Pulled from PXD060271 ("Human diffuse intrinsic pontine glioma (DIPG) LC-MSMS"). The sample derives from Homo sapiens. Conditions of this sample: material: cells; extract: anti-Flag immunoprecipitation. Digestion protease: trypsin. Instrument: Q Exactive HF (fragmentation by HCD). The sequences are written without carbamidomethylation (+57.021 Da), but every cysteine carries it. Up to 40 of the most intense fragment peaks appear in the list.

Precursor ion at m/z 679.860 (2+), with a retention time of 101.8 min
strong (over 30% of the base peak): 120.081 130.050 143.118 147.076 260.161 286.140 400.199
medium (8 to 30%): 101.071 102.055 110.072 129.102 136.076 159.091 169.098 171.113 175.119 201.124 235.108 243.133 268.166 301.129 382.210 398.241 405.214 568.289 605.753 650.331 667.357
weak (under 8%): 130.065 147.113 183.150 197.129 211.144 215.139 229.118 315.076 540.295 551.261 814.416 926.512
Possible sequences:
  GLDFPAVNWVLQ: 99%
Matched intensity: 74% | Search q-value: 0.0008 | Protein match: Probable ATP-dependent RNA helicase DDX10 (DDX10, Q13206) | Peptide ends: one end was not made by the enzyme
Matched peaks: 101.071 imm(Q), 120.081 imm(F), 130.050 y1-NH3, 143.118 a2, 147.076 y1, 159.091 imm(W), 169.098 PA internal, 171.113 b2, 201.124 LD-CO internal, 229.118 LD internal, 243.133 y2-NH3, 260.161 y2, 268.166 PAV internal, 286.140 b3, 301.129 NW internal, 382.210 PAVN internal, 400.199 VNW internal, 568.289 PAVNW internal, 667.357 PAVNWV internal, 814.416 b8, 926.512 y8